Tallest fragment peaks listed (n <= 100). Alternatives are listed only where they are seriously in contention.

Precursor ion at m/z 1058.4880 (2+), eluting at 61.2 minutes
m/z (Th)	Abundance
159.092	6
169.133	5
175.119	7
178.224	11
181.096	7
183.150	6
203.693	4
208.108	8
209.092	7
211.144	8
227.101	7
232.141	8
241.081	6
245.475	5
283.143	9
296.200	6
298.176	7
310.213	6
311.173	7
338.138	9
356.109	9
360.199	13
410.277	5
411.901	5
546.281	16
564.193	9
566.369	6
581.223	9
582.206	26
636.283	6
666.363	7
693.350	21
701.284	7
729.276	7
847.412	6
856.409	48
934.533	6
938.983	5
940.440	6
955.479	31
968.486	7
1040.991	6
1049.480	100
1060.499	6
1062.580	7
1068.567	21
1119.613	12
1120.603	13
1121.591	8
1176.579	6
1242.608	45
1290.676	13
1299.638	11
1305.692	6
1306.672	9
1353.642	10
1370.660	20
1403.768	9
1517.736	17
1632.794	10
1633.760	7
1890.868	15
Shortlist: {"QPEEDFQC(+71.04)IVYFWQGR": 0.90}
Modifications: propionamide on C8; Molecular formula: C97H134N24O28S; Precursor mass error: +4.5 ppm; Share of listed intensity explained: 62%; Bond coverage: 13 of 15; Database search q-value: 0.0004; Protein: Protein flightless-1 homolog (FLII, Q13045); Measured neutral mass: 2114.961 Da; Residues the ladder does not order: Q1-P2
Marked peaks: 1049.480 prec-18^2, 856.409 y6, 1242.608 y9, 955.479 y7, 582.206 b5-17, 693.350 y5, 1068.567 y8, 1370.660 y10, 1517.736 y11, 546.281 y4, 1890.868 y14, 360.199 y3, 1632.794 y12, 1353.642 y10-17, 338.138 b3-17, 581.223 b5-18, 232.141 y2, 208.108 b2-18, 227.101 int. PE, 729.276 b6-17, 209.092 b2-17, 175.119 y1, 159.092 W immonium

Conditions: Sample: Homo sapiens. Conditions of this sample: strain: HEK-293T; material: cells; genotype: Flag-CDK4 overexpression; treatment: anti-Flag immunoprecipitation; time: 48 h after transfection; extract: Flag M2-agarose pull-down, SDS-PAGE. Enzymatic digestion was performed using trypsin. Acquisition details: instrument Orbitrap Fusion Lumos, fragmentation HCD.